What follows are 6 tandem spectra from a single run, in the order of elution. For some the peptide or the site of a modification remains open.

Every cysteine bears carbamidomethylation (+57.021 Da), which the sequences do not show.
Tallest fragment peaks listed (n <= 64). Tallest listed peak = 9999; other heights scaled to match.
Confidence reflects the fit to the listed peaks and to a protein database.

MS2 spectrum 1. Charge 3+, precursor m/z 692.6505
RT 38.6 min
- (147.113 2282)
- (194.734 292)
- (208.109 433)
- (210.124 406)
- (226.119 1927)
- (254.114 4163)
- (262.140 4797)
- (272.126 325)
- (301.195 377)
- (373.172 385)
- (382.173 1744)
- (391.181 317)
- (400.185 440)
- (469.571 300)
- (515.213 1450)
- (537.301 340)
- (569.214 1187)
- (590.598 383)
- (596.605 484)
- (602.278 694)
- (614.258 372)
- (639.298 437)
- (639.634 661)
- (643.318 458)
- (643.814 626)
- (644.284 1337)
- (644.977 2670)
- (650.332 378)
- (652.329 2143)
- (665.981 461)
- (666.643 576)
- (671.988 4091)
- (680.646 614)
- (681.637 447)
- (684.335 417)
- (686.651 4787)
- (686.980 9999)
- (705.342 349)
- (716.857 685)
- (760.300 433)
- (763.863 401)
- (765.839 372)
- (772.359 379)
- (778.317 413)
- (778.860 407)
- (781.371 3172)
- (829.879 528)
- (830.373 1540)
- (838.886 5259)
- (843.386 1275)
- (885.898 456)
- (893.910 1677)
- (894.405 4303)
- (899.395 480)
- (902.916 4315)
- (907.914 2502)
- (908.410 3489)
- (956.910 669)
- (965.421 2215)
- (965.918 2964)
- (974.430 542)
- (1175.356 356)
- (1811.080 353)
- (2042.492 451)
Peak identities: none
Candidates, best first: no reliable match
Measured neutral mass: 2074.930 Da

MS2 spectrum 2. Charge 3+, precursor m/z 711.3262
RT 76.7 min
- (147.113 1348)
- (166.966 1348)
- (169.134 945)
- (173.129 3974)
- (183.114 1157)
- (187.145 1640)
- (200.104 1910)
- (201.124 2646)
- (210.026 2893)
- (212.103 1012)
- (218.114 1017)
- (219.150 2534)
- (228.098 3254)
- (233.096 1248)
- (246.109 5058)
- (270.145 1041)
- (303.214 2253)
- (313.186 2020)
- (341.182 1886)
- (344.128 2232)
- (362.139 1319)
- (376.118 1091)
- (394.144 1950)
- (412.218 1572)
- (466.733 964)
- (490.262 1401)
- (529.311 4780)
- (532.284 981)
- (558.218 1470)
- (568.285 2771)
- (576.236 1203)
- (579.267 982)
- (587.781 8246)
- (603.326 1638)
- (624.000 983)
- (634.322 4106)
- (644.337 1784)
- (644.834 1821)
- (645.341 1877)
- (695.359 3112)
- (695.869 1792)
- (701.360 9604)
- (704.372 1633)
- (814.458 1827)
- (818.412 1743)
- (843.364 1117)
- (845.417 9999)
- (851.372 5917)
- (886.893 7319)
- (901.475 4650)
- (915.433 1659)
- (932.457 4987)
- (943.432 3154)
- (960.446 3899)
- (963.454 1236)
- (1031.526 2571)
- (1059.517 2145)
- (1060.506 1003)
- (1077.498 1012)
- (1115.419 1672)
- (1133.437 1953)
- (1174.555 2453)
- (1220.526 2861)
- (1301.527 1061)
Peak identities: none
Candidates, best first: no confident match
Measured neutral mass: 2130.957 Da

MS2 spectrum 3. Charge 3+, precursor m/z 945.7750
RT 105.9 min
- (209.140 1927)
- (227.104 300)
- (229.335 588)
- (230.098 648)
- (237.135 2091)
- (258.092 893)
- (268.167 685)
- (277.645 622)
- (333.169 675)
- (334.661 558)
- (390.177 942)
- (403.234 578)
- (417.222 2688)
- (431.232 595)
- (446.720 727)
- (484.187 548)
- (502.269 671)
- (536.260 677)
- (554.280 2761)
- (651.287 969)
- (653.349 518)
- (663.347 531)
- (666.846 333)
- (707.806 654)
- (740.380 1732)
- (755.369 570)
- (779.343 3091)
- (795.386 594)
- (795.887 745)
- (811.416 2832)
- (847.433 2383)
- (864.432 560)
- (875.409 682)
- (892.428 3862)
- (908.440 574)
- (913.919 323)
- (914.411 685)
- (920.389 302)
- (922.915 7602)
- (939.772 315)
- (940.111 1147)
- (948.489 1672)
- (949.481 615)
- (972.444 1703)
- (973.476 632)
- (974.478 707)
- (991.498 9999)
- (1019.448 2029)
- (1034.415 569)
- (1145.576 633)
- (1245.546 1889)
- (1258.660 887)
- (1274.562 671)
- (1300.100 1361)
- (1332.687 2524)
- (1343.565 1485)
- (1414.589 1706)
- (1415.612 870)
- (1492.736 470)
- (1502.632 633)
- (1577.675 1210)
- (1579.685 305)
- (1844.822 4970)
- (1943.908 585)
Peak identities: none
Candidates, best first: unknown
Measured neutral mass: 2834.303 Da

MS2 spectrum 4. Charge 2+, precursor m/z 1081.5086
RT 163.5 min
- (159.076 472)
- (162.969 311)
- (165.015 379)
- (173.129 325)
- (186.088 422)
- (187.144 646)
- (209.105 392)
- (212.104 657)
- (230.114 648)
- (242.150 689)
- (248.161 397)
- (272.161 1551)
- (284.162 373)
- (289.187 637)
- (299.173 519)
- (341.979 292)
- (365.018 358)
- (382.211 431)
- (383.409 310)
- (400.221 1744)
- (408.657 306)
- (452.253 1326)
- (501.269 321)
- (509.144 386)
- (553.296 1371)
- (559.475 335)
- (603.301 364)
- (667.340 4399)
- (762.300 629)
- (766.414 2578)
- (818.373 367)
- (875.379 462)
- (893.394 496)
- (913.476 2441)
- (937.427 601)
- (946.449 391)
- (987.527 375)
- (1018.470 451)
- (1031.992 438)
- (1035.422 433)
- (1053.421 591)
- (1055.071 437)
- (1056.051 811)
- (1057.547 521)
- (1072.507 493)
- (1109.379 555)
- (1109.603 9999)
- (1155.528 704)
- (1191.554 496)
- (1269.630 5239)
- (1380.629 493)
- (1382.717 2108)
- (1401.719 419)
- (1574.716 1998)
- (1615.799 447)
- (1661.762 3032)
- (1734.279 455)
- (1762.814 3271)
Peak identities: none
Candidates, best first: unknown
Measured neutral mass: 2161.003 Da

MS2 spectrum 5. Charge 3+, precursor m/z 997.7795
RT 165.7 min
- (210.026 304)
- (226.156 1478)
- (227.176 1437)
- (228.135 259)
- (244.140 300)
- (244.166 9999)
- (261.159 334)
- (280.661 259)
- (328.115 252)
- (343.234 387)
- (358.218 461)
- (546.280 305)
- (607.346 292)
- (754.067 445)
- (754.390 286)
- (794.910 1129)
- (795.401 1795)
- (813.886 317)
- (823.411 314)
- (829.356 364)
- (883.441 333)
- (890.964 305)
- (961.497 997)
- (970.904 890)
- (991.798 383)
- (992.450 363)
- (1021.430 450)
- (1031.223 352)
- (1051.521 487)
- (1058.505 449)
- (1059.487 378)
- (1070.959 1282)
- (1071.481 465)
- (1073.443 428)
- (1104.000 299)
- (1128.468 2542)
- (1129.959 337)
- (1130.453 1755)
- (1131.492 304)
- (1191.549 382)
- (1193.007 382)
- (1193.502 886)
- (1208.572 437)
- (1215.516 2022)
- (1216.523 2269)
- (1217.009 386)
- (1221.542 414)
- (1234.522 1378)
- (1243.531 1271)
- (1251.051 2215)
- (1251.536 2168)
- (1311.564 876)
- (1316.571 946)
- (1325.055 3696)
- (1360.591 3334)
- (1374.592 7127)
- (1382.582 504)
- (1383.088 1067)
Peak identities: none
Candidates, best first: unknown
Measured neutral mass: 2990.317 Da

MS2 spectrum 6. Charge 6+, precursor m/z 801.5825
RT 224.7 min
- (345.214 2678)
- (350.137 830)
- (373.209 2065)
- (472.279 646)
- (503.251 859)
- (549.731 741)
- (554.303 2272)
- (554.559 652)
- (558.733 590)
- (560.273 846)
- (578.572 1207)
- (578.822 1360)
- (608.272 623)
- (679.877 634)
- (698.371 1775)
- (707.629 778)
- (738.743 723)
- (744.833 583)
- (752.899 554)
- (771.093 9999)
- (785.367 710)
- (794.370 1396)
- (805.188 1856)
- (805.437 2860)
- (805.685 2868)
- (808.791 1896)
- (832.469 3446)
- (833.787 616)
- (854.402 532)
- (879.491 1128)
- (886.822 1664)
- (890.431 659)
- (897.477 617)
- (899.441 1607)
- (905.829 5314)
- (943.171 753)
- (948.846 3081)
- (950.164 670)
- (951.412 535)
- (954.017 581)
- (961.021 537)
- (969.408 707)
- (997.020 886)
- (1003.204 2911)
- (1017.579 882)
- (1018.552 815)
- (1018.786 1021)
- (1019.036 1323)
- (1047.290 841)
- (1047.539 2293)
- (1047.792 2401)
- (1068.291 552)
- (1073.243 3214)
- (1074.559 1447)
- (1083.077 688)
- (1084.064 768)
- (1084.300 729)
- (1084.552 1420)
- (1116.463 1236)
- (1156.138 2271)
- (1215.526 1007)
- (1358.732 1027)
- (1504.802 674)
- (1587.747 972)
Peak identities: none
Candidates, best first: unknown
Measured neutral mass: 4803.451 Da

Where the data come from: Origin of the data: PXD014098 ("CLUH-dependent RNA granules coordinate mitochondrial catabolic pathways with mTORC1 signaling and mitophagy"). The sample was prepared from Mus musculus. Recorded for this sample: material: primary hepatocytes; genotype: liver-specific Cluh knockout. Digestion of the proteins employed trypsin. Spectra from Q Exactive, fragmentation method HCD.